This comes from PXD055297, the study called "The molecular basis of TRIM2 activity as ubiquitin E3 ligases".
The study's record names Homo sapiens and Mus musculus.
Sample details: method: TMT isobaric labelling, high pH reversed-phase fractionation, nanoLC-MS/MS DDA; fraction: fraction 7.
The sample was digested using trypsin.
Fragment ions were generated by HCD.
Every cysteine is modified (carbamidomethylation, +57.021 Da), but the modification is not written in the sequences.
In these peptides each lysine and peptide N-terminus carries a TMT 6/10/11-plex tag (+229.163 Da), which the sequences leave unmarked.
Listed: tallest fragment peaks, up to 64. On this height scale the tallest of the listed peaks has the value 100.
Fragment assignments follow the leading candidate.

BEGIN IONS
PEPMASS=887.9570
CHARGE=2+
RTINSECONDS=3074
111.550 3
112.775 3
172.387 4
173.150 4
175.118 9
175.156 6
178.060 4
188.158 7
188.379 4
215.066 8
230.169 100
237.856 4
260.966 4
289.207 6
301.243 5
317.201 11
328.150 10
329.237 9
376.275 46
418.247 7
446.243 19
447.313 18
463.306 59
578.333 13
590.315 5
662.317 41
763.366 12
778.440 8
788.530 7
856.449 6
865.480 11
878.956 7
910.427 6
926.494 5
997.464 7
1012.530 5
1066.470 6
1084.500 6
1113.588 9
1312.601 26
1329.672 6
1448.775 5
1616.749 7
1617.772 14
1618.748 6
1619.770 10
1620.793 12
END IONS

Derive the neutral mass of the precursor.
Result 1773.899 Da; calc: (m/z − 1.00728) × 2.

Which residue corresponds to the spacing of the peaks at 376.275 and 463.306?
The residue matching the gap of 87.031 is serine (S), residue mass 87.032.

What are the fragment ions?
376.28,y1 +K
463.31,y2 +S
578.33,y3 +D
865.48,y6 +SSI
1113.59,y8 +TF
1329.67,y10 +TD
317.20,b1 +S
446.24,b2 +E
662.32,b4 +TD
763.37,b5 +T
910.43,b6 +F
997.46,b7 +S
1084.50,b8 +S
1312.60,b10 +ID
289.21,a1
418.25,a2
878.96,precursor-H2O++
230.17,tag ion

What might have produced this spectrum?
SETDTFSSIDSK
Confidence: 99%

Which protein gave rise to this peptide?
NEDD4-binding protein 2-like 2 (N4bp2l2, Q8JZS6, Mus musculus), residues 140 to 151.

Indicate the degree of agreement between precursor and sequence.
The expected m/z is 887.9592, making the error -2.5 ppm.

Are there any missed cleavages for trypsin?
None were missed.